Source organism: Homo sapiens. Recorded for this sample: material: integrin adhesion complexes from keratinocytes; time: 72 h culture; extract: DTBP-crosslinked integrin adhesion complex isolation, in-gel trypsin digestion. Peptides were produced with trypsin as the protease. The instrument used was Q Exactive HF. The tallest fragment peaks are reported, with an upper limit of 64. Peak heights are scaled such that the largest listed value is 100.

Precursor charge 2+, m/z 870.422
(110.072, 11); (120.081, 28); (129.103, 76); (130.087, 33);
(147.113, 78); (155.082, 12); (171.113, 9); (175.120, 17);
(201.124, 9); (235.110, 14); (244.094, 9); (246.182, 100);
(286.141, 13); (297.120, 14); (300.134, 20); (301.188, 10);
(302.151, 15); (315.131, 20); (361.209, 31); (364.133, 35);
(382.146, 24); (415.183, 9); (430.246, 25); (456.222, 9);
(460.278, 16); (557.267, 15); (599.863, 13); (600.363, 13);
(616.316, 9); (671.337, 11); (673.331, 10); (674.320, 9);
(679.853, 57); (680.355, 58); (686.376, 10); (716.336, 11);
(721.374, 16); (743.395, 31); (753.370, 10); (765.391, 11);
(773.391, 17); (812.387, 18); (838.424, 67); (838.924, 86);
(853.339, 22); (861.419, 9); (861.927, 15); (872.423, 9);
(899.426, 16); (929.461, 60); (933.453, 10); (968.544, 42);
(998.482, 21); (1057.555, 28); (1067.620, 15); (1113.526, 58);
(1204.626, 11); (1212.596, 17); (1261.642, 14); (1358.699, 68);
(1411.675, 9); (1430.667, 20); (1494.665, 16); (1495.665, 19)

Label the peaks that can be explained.
y1 +K 147.113
y2 +V 246.182
y3 +D 361.209
y4 +V 460.278
y6 +PE 686.376
y7 +G 743.395
y9 +GE 929.461
y10 +K 1057.555
y11 +F 1204.626
y12 +G 1261.642
y13 +P 1358.699
y13++ 679.853
y14++ +M(+15.99) 753.370
b2 +FS 235.110
b3 +M(+15.99) 382.146
b14 1494.665
y1-H2O 129.103
y1-NH3 130.087
y13-NH3++ 671.337
y14-CH4SO++ 721.374
b3-H2O 364.133
b9-CH4SO 933.453
b14-CH4SO 1430.667
p-CH4SO++ 838.424
p-H2O++ 861.419
internal PG 155.082
internal GEG 244.094
internal PGF 302.151
internal PGFK 430.246
F immonium 120.081
y13++ isotope 680.355
p-CH4SO++ isotope 838.924
p-H2O++ isotope 861.927
b14 isotope 1495.665

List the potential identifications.
FSM(+15.99)PGFKGEGPEVDVK [0.99]

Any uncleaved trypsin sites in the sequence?
The count is 1, after K7.

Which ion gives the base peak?
mz=246.182; ion=y2; description=the last 2 residues (VK), charge 1+